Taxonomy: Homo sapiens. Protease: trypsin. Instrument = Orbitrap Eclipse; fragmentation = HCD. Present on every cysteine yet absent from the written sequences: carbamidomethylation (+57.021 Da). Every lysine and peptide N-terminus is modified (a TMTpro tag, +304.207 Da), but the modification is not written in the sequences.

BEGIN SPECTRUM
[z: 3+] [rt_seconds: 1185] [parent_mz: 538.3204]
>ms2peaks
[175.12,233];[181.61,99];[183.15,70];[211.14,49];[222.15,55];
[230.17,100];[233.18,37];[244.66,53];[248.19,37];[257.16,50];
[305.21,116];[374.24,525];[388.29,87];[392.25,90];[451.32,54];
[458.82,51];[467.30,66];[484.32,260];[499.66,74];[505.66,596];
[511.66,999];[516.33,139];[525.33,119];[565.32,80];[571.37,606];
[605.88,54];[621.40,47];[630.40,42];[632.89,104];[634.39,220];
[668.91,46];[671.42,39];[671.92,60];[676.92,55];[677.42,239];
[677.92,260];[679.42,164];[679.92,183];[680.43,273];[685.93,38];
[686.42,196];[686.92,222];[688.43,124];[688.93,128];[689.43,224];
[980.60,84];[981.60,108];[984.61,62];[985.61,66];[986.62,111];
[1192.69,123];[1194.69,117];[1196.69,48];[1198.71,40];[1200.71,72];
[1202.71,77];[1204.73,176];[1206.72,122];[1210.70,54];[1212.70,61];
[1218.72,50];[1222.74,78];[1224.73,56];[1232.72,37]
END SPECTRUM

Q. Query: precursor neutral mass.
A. 1611.939 Da, which is the difference m/z − 1.00728 multiplied by 3.

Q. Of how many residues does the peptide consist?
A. A total of 8 residues.

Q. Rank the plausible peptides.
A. S(ph)PQKPIVR
Probability correct: 99%
Close rivals: -

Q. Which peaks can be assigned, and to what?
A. 175.12 = y1, 257.16 = y2-NH3, 305.21 = cleaved tag, 458.82 = y5++, 467.30 = y4-NH3, 484.32 = y4, 505.66 = precursor-H3PO4+++, 516.33 = b4-H3PO4++, 565.32 = b4++, 571.37 = y7++, 621.40 = b6-H3PO4++

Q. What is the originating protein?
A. Serine/threonine-protein kinase B-raf (BRAF, P15056), residues 151 to 158.

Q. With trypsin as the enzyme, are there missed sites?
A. None.

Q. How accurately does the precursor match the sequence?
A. Since the calculated m/z is 538.3192, the error works out to +2.2 ppm.